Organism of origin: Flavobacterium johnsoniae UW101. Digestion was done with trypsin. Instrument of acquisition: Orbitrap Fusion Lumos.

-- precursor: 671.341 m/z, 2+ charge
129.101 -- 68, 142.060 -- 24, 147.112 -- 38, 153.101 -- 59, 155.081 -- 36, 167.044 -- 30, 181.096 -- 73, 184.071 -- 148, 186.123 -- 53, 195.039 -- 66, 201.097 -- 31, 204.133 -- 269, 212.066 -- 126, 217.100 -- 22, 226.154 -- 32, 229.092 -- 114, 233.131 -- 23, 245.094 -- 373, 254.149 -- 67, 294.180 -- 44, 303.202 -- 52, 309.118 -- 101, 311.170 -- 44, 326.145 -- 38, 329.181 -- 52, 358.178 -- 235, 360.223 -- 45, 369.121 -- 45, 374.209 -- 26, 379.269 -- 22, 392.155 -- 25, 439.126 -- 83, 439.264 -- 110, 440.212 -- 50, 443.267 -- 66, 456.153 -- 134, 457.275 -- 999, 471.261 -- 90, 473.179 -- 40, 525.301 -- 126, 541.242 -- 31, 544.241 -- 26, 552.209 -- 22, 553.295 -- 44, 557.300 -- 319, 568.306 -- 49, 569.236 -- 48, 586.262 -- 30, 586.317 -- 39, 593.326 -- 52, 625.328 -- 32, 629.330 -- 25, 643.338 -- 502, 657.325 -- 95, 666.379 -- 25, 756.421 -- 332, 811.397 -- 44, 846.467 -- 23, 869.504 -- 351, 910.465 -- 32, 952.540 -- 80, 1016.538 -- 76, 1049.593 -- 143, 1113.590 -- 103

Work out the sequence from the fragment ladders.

The 2+ precursor at m/z 671.341 corresponds to a neutral mass of 1340.667 Da.

y series, C-terminal residue first, counted from water plus a proton (19.018):
y1 147.112: +128.094 = K
y2 204.133: +57.021 = G
y3 303.202: +99.069 = V
y4 360.223: +57.021 = G
y5 457.275: +97.052 = P
y6 586.317: +129.042 = E
y7 643.338: +57.021 = G
y8 756.421: +113.083 = L/I
y9 869.504: +113.083 = L/I
y10 1016.538: +147.034 = M(+15.99)
y11 1113.590: +97.052 = P
Beyond the last y ion, up to the whole peptide (MH+): 228.08 = possibly M + P, or N + N

From a start of one proton (1.007), the b ions read from the N-terminal end:
b2 229.092: +228.085 = possibly M + P, or N + N
b3 326.145: +97.053 = P
b4 473.179: +147.034 = M(+15.99)
b5 586.262: +113.083 = L/I

These steps get as far as [228.085]PM[Oxidation]LLGEPGVGK, leaving the gaps open. Any L could be I.

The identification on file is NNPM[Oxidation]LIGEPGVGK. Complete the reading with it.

228.085 Da is NN, whose residues add up to 228.086.
Calculated mass 1340.676 Da; observed 1340.667 Da.

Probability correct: 0.99
Marked peaks:
ion	m/z
y(5)+	457.28
y(7)+	643.34
int PM[Oxidation]	245.09
y(9)+	869.50
y(8)+	756.42
y(11)++	557.30
y(2)+	204.13
int PM[Oxidation]L	358.18
y(11)-CH4SO+	1049.59
b(4)-NH3+	456.15
b(2)-NH3+	212.07
y(11)-CH4SO++	525.30
b(2)+	229.09
y(11)+	1113.59
b(3)-NH3+	309.12
int PM[Oxidation]LIGE	657.33
int PM[Oxidation]LI	471.26
y(10)-CH4SO+	952.54
y(10)+	1016.54
y(1)-H2O+	129.10
int PGV	254.15
y(2)-H2O+	186.12
y(3)+	303.20
y(6)-H2O+	568.31
b(5)-NH3+	569.24
y(4)+	360.22
int PGVG	311.17
b(4)+	473.18
y(6)+	586.32
b(3)+	326.15
y(1)+	147.11
int PG	155.08
y(7)-H2O+	625.33
a(2)+	201.10
b(5)+	586.26
int M[Oxidation]LI	374.21
int PM[Oxidation]-CO	217.10